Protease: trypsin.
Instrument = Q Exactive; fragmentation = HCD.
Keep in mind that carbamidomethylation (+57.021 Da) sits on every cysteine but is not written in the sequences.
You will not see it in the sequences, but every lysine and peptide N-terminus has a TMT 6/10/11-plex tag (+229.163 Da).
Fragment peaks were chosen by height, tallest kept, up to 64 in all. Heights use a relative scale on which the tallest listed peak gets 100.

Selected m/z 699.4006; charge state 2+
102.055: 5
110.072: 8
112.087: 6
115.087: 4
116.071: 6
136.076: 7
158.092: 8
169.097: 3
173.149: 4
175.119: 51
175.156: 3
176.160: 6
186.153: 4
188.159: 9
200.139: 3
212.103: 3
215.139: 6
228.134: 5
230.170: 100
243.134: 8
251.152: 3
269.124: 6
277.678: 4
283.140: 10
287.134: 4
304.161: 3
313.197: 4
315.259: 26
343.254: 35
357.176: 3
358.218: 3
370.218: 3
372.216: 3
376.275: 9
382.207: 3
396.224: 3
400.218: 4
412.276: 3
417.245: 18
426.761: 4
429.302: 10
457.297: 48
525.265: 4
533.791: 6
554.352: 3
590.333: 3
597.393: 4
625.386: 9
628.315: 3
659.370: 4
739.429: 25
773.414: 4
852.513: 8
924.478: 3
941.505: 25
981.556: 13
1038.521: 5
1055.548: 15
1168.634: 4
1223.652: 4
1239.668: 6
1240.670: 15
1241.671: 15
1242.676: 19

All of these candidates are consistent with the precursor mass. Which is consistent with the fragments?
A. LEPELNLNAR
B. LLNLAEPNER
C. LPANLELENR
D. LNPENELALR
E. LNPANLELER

(E)
Matched fragment ions of the b and y series: 3 for A, 4 for B, 5 for C, 6 for D and 14 for E.

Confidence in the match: very strong, 99%
What each peak is: 102.06 [imm(E)], 112.09 [imm(R-NH3)], 158.09 [y1-NH3+], 169.10 [int PA], 175.12 [y1+], 200.14 [int NL-CO], 212.10 [int NP], 215.14 [int LE-CO], 228.13 [int NL], 230.17 [cleaved tag], 243.13 [int LE], 283.14 [int NPA], 287.13 [y2-NH3+], 304.16 [y2+], 315.26 [a1+], 343.25 [b1+], 357.18 [int NLE], 396.22 [int PANL], 400.22 [y3-NH3+], 417.25 [y3+], 429.30 [a2+], 457.30 [b2+], 525.27 [int PANLE], 554.35 [b3+], 597.39 [a4+], 625.39 [b4+], 659.37 [y5+], 739.43 [b5+], 773.41 [y6+], 852.51 [b6+], 924.48 [y8-NH3+], 941.51 [y8+], 981.56 [b7+], 1038.52 [y9-NH3+], 1055.55 [y9+]